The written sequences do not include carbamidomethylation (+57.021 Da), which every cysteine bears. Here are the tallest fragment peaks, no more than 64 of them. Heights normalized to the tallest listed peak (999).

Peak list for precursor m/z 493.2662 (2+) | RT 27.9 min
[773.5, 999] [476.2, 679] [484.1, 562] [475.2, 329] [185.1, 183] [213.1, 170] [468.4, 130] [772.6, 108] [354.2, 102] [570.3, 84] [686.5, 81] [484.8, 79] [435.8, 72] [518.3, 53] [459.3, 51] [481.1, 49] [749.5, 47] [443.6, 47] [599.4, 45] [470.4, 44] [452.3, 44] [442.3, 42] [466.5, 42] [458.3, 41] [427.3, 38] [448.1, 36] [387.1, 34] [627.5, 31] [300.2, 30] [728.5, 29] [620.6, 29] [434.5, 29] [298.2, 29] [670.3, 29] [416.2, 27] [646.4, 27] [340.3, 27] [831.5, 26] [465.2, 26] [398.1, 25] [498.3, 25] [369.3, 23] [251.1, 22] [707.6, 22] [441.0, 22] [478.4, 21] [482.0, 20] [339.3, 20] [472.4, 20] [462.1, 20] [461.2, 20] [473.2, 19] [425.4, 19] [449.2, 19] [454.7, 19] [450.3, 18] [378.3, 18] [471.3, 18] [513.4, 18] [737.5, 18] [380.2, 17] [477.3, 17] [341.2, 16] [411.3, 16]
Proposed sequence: VISSMGAANK(+8)
Estimated probability: 0.99
Modified residues: a heavy SILAC label on K10
Precursor error: +2.5 ppm
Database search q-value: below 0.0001
Residues the ladder does not order: V1-I2, A8-N9
Interpreted peaks: 185.1 is a2, 213.1 is b2, 340.3 is y3, 369.3 is b4-H2O, 411.3 is y4, 468.4 is y5, 484.1 is precursor-H2O++, 518.3 is b5, 599.4 is y6, 646.4 is b7, 686.5 is y7, 773.5 is y8, 831.5 is b9

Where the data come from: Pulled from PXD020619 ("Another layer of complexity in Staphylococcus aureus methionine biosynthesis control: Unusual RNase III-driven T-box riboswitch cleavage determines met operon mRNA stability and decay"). Sampled organism(s): Staphylococcus aureus subsp. aureus str. Newman. Enzyme: trypsin. Spectra were acquired by CID fragmentation. Fragment masses are of low resolution, good to about 0.5 m/z.